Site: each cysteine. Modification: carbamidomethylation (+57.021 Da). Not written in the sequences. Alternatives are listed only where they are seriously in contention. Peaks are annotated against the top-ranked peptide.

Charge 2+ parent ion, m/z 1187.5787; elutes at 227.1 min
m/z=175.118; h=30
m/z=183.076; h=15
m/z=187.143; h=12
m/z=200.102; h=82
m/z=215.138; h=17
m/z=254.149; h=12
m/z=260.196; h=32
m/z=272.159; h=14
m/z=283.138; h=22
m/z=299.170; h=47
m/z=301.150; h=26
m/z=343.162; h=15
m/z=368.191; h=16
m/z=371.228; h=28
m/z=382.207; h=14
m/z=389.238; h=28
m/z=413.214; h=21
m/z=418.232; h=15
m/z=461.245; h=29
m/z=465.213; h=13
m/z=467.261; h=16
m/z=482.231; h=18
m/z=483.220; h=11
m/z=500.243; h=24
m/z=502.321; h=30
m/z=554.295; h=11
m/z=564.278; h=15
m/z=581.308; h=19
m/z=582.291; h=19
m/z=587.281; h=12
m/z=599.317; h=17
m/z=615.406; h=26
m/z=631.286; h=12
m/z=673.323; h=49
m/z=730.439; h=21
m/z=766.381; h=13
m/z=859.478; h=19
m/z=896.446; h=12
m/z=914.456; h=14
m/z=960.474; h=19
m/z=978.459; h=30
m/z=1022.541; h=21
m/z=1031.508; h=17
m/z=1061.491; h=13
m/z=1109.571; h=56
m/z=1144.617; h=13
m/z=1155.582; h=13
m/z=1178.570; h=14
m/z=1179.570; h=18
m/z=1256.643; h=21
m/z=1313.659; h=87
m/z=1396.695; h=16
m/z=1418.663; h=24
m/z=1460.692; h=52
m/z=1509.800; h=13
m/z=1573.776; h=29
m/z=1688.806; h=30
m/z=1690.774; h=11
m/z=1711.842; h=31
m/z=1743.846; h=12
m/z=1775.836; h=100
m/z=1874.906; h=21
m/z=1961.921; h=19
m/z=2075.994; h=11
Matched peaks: y15 1775.836, y11 1313.659, b2 200.102, y9 1109.571, y12 1460.692, b3 299.170, y2 260.196, y15-CH4SO 1711.842, y4 502.321, y14 1688.806, y13 1573.776, y3-H2O 371.228, y3 389.238, y5 615.406, internal VNS 301.150, b5 500.243, internal VNS-H2O 283.138, y8 1022.541, y6 730.439, y10 1256.643, b4 413.214, y16 1874.906, b6-H2O 581.308, b6-NH3 582.291, y7 859.478, y17 1961.921, b5-H2O 482.231, b6 599.317, y12-CH4SO 1396.695, b2-NH3 183.076, b9 914.456, prec-H2O^2 1178.570, prec-CH4SO^2 1155.582, internal LM[Oxidation]GF 465.213, b10 1061.491, b9-H2O 896.446, y18 2075.994, b5-NH3 483.220
Putative peptide: AQVNSVSDLM[Oxidation]GFSYEDLLEIK, very strong
Calculated mass: 2373.1410 Da
Mass error: +0.8 ppm

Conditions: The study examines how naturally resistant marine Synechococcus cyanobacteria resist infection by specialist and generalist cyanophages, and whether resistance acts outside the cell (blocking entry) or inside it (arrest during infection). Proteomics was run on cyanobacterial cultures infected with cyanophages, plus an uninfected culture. Sample details: organism: Synechococcus; treatment: cyanophage infection. Enzyme used for proteolysis: trypsin. Tandem mass spectra were obtained on Q Exactive by means of HCD fragmentation.